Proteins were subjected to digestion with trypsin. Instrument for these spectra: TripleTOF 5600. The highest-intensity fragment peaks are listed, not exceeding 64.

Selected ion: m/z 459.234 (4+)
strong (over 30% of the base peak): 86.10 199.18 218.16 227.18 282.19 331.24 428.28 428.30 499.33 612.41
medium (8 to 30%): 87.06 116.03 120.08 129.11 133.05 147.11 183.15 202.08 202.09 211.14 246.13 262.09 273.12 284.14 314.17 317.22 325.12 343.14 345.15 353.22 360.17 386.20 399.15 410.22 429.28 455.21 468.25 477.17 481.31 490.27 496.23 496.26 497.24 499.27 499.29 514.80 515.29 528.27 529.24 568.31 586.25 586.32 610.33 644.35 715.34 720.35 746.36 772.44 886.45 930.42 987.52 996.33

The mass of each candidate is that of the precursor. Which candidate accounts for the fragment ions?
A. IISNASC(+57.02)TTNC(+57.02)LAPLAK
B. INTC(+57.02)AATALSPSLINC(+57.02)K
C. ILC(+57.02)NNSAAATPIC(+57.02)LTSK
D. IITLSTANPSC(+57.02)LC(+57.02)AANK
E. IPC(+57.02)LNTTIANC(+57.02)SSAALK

Option: A; peptide: IISNASC(+57.02)TTNC(+57.02)LAPLAK. b and y ions matched in the spectrum: 11 for A, 1 for B, 3 for C, 2 for D and 3 for E.

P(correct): 0.99
Fragment assignments:
ion	m/z
y_4	428.28
y_5	499.33
a_2	199.18
y_6	612.41
y_2	218.16
b_2	227.18
y_3	331.24
b_5	499.29
int ISNA	386.20
int APLA	353.22
b_6-H2O	568.31
y_7	772.44
int SNA	273.12
b_9-H2O	930.42
y_1	147.11
b_7	746.36
y_9	987.52
b_6	586.32